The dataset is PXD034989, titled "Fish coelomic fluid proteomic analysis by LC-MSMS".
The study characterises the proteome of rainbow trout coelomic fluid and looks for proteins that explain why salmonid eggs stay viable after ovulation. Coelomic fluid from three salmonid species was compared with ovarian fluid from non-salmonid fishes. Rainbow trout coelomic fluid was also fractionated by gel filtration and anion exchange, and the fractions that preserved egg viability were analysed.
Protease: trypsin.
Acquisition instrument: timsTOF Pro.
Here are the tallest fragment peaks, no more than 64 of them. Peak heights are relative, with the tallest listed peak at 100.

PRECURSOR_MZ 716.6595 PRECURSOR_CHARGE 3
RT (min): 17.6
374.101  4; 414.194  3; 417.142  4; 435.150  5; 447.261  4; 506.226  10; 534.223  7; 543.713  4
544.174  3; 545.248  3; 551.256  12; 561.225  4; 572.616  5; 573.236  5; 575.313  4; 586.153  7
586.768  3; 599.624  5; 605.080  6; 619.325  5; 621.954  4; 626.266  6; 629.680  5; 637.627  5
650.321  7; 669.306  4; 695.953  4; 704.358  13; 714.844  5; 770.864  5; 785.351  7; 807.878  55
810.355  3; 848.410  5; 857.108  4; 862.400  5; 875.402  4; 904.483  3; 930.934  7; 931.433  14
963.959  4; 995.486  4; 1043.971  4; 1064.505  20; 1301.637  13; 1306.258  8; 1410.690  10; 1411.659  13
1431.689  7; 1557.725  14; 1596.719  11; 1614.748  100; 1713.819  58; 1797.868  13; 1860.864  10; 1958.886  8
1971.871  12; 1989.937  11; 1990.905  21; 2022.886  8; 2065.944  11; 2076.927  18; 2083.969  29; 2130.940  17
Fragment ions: 447.261 (y4), 575.313 (y5), 704.358 (y6), 904.483 (y8), 1064.505 (y9), 714.844 (y12++), 1557.725 (y13), 1614.748 (y14), 807.878 (y14++), 1713.819 (y15), 1860.864 (y16), 930.934 (y16++), 1989.937 (y17), 2076.927 (y18), 435.150 (b4), 534.223 (b5), 1410.690 (y12-H2O), 1411.659 (y12-NH3), 770.864 (y13-NH3++), 1596.719 (y14-H2O), 848.410 (y15-H2O++), 1971.871 (y17-H2O), 417.142 (b4-H2O), 573.236 (b6-H2O), 506.226 (a5), 931.433 (y16++ iso1)
Interpretation: ASEM(+15.99)VGEQHVC(+57.02)SLEQGDKK
Confidence: 99%
Mods: oxidation on M4 and carbamidomethylation on C11 | Monoisotopic mass: 2146.9623 Da | Explained intensity: 61% | Neutral mass: 2146.957 Da | Order taken from the database: Q8-V10, S12-L13, G16-K19